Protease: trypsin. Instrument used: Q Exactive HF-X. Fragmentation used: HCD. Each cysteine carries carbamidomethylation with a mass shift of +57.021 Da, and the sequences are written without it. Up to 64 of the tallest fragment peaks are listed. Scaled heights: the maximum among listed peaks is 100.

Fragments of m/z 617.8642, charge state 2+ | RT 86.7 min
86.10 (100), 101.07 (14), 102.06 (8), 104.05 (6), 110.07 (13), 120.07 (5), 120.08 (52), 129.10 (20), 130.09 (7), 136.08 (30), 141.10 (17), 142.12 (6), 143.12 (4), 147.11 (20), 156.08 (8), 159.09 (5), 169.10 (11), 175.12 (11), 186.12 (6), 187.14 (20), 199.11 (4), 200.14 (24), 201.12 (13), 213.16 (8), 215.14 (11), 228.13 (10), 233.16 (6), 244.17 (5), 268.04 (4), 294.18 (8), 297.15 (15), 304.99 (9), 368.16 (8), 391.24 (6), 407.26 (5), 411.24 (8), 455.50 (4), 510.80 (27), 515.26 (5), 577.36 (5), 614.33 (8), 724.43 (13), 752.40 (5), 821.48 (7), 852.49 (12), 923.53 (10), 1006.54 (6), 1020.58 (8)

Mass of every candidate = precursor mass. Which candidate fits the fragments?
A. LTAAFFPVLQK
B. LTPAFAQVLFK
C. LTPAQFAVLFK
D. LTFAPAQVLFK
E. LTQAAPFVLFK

C, i.e. LTPAQFAVLFK.

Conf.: firm, 99%
Annotation:
| m/z | ion |
|---|---|
| 147.11 | y1 |
| 294.18 | y2 |
| 407.26 | y3 |
| 577.36 | y5 |
| 724.43 | y6 |
| 852.49 | y7 |
| 923.53 | y8 |
| 1020.58 | y9 |
| 510.80 | y9^2 |
| 215.14 | b2 |
| 129.10 | y1-H2O |
| 130.09 | y1-NH3 |
| 187.14 | a2 |
| 141.10 | int(PA-CO) |
| 169.10 | int(PA) |
| 199.11 | int(TP) |
| 213.16 | int(VL) |
| 297.15 | int(PAQ) |
| 515.26 | int(PAQFA) |
| 614.33 | int(PAQFAV) |
| 86.10 | immonium L/I |
| 101.07 | immonium Q |
| 120.08 | immonium F |